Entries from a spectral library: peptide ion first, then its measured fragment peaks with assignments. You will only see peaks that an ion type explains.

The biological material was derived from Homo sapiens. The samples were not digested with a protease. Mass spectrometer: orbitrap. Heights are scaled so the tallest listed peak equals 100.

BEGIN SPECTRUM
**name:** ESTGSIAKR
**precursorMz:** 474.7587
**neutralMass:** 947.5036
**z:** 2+
# m/z	int	assignment
145.061	2	int GS
158.093	2	y(1)-NH3
159.077	5	int TG
175.119	30	y(1)
189.087	16	a(2)
199.072	12	b(2)-H2O
200.140	5	int AK
217.082	5	b(2)
228.099	5	int STG-H2O
246.109	3	int STG
278.683	3	y(5)-H2O^2
286.188	5	y(2)-NH3
300.120	5	b(3)-H2O
303.215	8	y(2)
357.141	3	b(4)-H2O
357.225	6	y(3)-NH3
374.252	41	y(3)
444.174	4	b(5)-H2O
470.311	3	y(4)-NH3
487.336	32	y(4)
556.359	2	y(5)-H2O
557.341	3	y(5)-NH3
574.368	46	y(5)
613.380	9	y(6)-H2O
614.363	6	y(6)-NH3
631.390	100	y(6)
714.430	16	y(7)-H2O
715.415	4	y(7)-NH3
732.438	67	y(7)
801.459	4	y(8)-H2O
819.470	26	y(8)
948.514	2	parent
END SPECTRUM
Probability: 99%

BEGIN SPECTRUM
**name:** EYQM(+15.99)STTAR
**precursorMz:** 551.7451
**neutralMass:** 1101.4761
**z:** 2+
# m/z	int	assignment
136.076	63	imm. Y
173.093	3	int TA
175.119	32	y(1)
246.157	15	y(2)
265.119	57	a(2)
275.104	26	b(2)-H2O
292.130	11	int YQ
293.114	3	b(2)
330.178	6	y(3)-NH3
347.205	26	y(3)
403.162	29	b(3)-H2O
421.173	3	b(3)
448.253	33	y(4)
517.274	21	y(5)-H2O
535.285	100	y(5)
618.322	91	y(6)-CH4SO
682.321	36	y(6)
746.381	65	y(7)-CH4SO
792.366	34	y(7)-H2O
793.354	15	y(7)-NH3
810.379	18	y(7)
END SPECTRUM
Probability: 99%